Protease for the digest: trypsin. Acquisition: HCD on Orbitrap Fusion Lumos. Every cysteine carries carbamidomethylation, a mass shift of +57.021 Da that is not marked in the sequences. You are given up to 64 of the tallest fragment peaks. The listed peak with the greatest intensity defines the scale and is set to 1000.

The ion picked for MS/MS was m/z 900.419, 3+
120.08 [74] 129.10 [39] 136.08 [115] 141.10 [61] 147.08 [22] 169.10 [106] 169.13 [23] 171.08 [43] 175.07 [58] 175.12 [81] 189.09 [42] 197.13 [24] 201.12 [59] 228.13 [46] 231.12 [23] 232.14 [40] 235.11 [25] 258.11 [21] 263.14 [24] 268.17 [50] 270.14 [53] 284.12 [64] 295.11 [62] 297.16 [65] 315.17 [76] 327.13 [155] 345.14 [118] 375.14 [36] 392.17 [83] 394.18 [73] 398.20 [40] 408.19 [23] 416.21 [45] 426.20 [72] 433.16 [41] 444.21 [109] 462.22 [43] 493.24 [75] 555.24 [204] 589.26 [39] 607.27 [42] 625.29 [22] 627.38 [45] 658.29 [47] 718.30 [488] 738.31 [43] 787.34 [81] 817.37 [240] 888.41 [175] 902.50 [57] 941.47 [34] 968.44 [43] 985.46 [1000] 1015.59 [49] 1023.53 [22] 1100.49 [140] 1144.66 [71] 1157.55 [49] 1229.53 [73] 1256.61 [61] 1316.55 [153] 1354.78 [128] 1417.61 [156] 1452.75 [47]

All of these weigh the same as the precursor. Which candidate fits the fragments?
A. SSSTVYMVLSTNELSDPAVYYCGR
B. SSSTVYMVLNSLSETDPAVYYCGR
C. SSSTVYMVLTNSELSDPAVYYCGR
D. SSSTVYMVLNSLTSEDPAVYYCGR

D

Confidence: firm
Fragment matches: 985.46 -> y8 | 718.30 -> y5 | 817.37 -> y6 | 555.24 -> y4 | 888.41 -> y7 | 1417.61 -> y12 | 1316.55 -> y11 | 1100.49 -> y9 | 345.14 -> b4-H2O | 136.08 -> imm. Y | 444.21 -> b5-H2O | 169.10 -> internal-PA | 392.17 -> y3 | 175.12 -> y1 | 315.17 -> internal-LNS | 493.24 -> y8++ | 394.18 -> internal-VYM | 1229.53 -> y10 | 426.20 -> internal-VYY | 297.16 -> internal-LNS-H2O | 284.12 -> internal-DPA | 295.11 -> internal-YM | 141.10 -> internal-PA-CO | 201.12 -> internal-TV | 175.07 -> b2 | 268.17 -> internal-PAV | 228.13 -> internal-LN | 416.21 -> internal-NSLT | 462.22 -> b5 | 738.31 -> b7-H2O | 968.44 -> y8-NH3 | 171.08 -> internal-ST-H2O | 189.09 -> internal-ST | 607.27 -> b6-H2O | 433.16 -> internal-TSED | 232.14 -> y2 | 375.14 -> y3-NH3 | 263.14 -> internal-VY | 231.12 -> internal-MV | 147.08 -> a2 | 625.29 -> b6